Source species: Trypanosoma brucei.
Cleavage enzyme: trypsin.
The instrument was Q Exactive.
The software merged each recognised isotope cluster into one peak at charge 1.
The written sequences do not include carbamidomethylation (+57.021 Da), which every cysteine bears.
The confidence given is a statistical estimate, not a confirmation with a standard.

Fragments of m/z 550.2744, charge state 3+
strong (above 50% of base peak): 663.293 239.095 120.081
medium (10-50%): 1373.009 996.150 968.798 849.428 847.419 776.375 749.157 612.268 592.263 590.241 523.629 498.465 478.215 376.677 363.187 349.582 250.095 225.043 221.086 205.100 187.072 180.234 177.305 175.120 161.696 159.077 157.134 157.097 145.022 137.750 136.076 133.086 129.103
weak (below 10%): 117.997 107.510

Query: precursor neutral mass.
Multiplying (m/z − 1.00728) by 3 gives a neutral mass of 1647.801 Da.

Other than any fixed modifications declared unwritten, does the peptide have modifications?
No, there is none to report.

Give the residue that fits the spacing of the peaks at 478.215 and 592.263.
The residue mass of asparagine (N) is 114.043, which matches the gap of 114.048.

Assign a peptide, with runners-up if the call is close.
* TMEDIIVALANDSEK [near certain, 99%]

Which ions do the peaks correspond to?
- 129.103: y1-H2O
- 205.100: a2
- 363.187: y3
- 478.215: y4
- 590.241: b5
- 592.263: y5
- 663.293: y6
- 776.375: y7
- 847.419: y8

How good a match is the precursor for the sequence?
m/z (calc) = 550.2748; error = -0.7 ppm.